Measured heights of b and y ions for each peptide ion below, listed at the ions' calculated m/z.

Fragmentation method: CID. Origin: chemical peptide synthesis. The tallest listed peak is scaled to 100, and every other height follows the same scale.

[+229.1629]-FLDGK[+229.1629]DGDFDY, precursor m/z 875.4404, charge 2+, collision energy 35
377.239 6 b1
490.323 6 b2
510.318 3 b5^2
567.832 51 b6^2
573.269 1 y8^2
596.342 3 b7^2
605.350 53 b3
653.856 57 b8^2
662.371 1 b4
727.390 4 b9^2
784.904 100 b10^2
1134.656 1 b6
1145.531 43 y8
1260.558 4 y9
1373.642 3 y10

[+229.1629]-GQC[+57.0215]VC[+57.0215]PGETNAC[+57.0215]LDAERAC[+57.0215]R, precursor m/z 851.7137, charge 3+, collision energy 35
281.648 7 y4^2
335.150 3 y2
381.687 45 y6^2
406.187 3 y3
415.250 3 b2
439.201 7 y7^2
562.288 7 y4
575.281 14 b3
611.277 34 y10^2
668.298 14 y11^2
674.349 28 b4
691.330 10 y5
718.822 28 y12^2
762.368 21 y6
783.343 17 y13^2
811.854 31 y14^2
834.380 100 b5
860.380 10 y15^2
877.394 7 y7
931.433 10 b6
940.396 17 y16^2
988.454 3 b7
989.930 14 y17^2
1069.945 10 y18^2
1074.477 10 b17^2
1109.996 7 b18^2
1117.497 17 b8
1133.975 10 y19^2
1150.509 3 y9
1190.011 28 b19^2
1791.766 14 b14

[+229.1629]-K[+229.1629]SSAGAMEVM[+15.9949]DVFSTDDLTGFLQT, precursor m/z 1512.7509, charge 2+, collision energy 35
587.428 19 b1
666.346 2 y6
674.460 7 b2
761.492 14 b3
779.430 5 y7
832.529 23 b4
840.939 26 b12^2
889.551 9 b5
914.473 19 b13^2
957.989 2 b14^2
960.588 23 b6
1066.026 53 b16^2
1091.628 65 b7
1110.531 5 y10
1123.540 77 b17^2
1180.082 37 b18^2
1197.563 7 y11
1220.671 2 b8
1230.606 30 b19^2
1259.116 35 b20^2
1332.651 77 b21^2
1344.632 7 y12
1389.193 77 b22^2
1453.222 100 b23^2
1466.775 35 b10
1581.802 79 b11
1680.870 49 b12
1705.763 5 y15
1827.938 42 b13
1914.971 9 b14
1933.874 5 y17

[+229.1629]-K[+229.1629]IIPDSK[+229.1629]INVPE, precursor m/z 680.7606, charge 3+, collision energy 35
245.113 10 y2
294.218 5 b1^2
350.760 15 b2^2
407.302 29 b3^2
508.303 2 y7^2
513.342 18 b5^2
556.858 6 b6^2
587.428 3 b1
614.343 3 y9^2
700.512 2 b2
735.487 3 b7^2
792.029 8 b8^2
813.596 5 b3
849.050 39 b9^2
898.584 100 b10^2
1015.599 6 y7
1025.676 3 b5
1227.678 8 y9

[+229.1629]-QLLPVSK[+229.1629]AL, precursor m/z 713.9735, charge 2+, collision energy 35
358.229 26 b1
471.313 42 b2
478.821 2 y7^2
535.363 1 y8^2
560.397 4 y3
584.397 66 b3
612.908 16 b7^2
647.429 14 y4
648.426 21 b8^2
681.450 4 b4
746.497 2 y5
780.518 5 b5
843.550 100 y6
867.550 3 b6
956.634 21 y7
1069.718 16 y8

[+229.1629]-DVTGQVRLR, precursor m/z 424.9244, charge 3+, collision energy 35
175.119 23 y1
272.190 8 y4^2
288.203 15 y2
336.219 4 y5^2
345.197 37 b1
364.730 7 y6^2
415.254 12 y7^2
444.266 36 b2
464.788 100 y8^2
493.285 60 b7^2
543.373 5 y4
545.313 29 b3
549.827 34 b8^2
602.335 16 b4
728.453 2 y6
730.393 17 b5
829.462 3 b6

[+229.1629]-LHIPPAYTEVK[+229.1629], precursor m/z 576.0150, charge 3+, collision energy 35
297.202 2 b3^2
343.254 2 b1
345.729 5 b4^2
353.221 2 y4^2
376.276 35 y1
394.255 1 b5^2
429.774 16 b6^2
434.753 2 y5^2
475.344 42 y2
480.313 18 b2
511.305 25 b7^2
518.797 3 y7^2
561.829 12 b8^2
567.324 100 y8^2
593.397 75 b3
604.387 23 y3
623.866 5 y9^2
626.350 60 b9^2
675.885 28 b10^2
690.450 2 b4
692.395 1 y10^2
705.434 21 y4
858.540 5 b6
868.498 8 y5
939.535 2 y6
1021.603 4 b7
1036.588 4 y7

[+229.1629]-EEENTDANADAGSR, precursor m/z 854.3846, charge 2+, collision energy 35
319.172 1 y3
359.213 11 b1
390.210 80 y4
488.255 16 b2
489.218 2 y10^2
505.237 6 y5
576.274 4 y6
617.298 19 b3
690.317 4 y7
731.341 9 b4
761.354 98 y8
832.389 12 b5
876.381 7 y9
947.416 100 b6
977.428 6 y10
1018.453 9 b7
1091.471 17 y11
1132.496 8 b8
1203.533 11 b9
1220.514 13 y12
1318.560 94 b10
1349.556 8 y13
1389.597 7 b11
1446.618 3 b12
1533.650 8 b13

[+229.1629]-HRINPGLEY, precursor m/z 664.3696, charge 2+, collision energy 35
311.124 2 y2
367.229 18 b1
375.732 10 b4^2
424.208 5 y3
452.769 23 b6^2
481.229 3 y4
509.311 43 b7^2
523.330 10 b2
573.833 100 b8^2
578.282 25 y5
636.414 23 b3
692.325 3 y6
750.457 32 b4
904.531 4 b6
961.510 5 y8
1017.616 7 b7
1146.658 2 b8

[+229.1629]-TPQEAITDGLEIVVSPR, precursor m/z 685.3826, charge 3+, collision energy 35
272.172 11 y2
331.218 5 b1
359.204 45 y3
458.272 16 y4
556.329 5 b3
557.341 16 y5
593.327 2 y11^2
670.425 16 y6
685.372 6 b4
749.909 45 y14^2
756.409 7 b5
799.467 100 y7
869.493 11 b6
912.551 1 y8
969.573 4 y9
970.541 4 b7
1084.600 2 y10
1085.568 2 b8
1142.589 3 b9
1185.647 1 y11

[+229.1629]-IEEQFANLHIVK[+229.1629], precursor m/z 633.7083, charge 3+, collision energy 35
343.254 1 b1
363.247 21 y4^2
376.276 25 y1
419.789 4 y5^2
472.297 4 b2
475.344 100 y2
476.811 25 y6^2
512.329 2 y7^2
585.863 2 y8^2
588.428 76 y3
601.339 4 b3
656.348 88 b9^2
712.890 68 b10^2
714.414 11 y10^2
725.487 26 y4
729.398 15 b4
762.425 17 b11^2
778.935 8 y11^2
838.571 2 y5
876.466 5 b5
947.504 7 b6
952.614 2 y6
1061.547 12 b7
1174.631 25 b8

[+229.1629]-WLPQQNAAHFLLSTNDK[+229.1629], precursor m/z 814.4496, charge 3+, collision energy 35
376.276 32 y1
416.250 7 b1
491.303 12 y2
529.334 29 b2
583.835 2 y8^2
605.346 23 y3
638.343 100 b9^2
652.364 30 y9^2
687.883 8 y10^2
706.393 32 y4
711.878 55 b10^2
723.401 6 y11^2
754.445 19 b4
768.420 64 b11^2
780.423 4 y12^2
793.425 92 y5
824.962 49 b12^2
844.452 1 y13^2
868.478 15 b13^2
882.503 4 b5
906.509 57 y6
908.481 8 y14^2
919.002 5 b14^2
957.008 20 y15^2
976.023 7 b15^2
996.546 4 b6
1013.550 7 y16^2
1019.593 38 y7
1033.536 32 b16^2
1067.583 11 b7
1138.621 37 b8
1166.662 25 y8
1275.680 1 b9
1303.721 10 y9

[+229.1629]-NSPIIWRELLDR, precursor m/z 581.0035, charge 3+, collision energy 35
175.119 18 y1
344.213 5 b1
403.230 8 y3
431.245 12 b2
494.272 5 y7^2
516.314 10 y4
528.298 2 b3
548.827 10 b7^2
613.348 15 b8^2
641.382 30 b4
645.357 12 y5
655.883 12 y10^2
669.890 10 b9^2
699.399 5 y11^2
726.432 27 b10^2
754.466 20 b5
783.946 100 b11^2
940.545 2 b6

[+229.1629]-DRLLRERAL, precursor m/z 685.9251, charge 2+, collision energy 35
345.197 10 b1
359.240 23 y3
442.287 1 b5^2
488.283 10 y4
501.298 3 b2
506.809 1 b6^2
513.830 100 y8^2
584.859 20 b7^2
614.382 1 b3
620.378 33 b8^2
644.384 4 y5
727.466 1 b4
757.468 3 y6
870.552 6 y7
883.568 16 b5
1012.610 6 b6
1026.653 11 y8